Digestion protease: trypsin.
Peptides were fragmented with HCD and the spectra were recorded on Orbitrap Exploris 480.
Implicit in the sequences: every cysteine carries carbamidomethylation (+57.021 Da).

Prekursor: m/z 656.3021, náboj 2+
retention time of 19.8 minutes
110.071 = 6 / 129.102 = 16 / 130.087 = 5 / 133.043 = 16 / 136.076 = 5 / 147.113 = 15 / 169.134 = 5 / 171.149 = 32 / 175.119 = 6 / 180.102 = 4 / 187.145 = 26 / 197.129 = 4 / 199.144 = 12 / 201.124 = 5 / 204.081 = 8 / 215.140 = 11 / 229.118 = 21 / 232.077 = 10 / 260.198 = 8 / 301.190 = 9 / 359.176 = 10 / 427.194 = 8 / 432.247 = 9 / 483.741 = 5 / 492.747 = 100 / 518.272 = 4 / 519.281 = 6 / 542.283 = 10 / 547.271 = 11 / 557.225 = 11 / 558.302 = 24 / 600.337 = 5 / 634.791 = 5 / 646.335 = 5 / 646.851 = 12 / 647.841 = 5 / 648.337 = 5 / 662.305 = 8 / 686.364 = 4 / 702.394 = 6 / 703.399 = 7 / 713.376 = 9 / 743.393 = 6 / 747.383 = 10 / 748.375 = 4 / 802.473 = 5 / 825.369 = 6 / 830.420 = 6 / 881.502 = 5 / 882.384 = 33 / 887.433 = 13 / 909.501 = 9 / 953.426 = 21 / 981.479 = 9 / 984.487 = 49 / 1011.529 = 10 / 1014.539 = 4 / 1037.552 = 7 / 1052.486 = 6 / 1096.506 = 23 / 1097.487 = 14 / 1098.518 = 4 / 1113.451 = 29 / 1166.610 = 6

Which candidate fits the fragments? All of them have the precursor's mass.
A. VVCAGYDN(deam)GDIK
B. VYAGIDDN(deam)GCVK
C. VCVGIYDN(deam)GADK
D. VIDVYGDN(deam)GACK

VVCAGYDN(deam)GDIK, choice A. b and y ions matched: 12 for A, 1 for B, 4 for C and 1 for D.

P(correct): 99%
Fragment matches:
mz,ion
147.11,y1
260.20,y2
432.25,y4
547.27,y5
662.31,y6
825.37,y7
882.38,y8
953.43,y9
1113.45,y10
557.23,y10++
199.14,b2
359.18,b3
129.10,y1-H2O
130.09,y1-NH3
171.15,a2
133.04,immonium C(cam)
136.08,immonium Y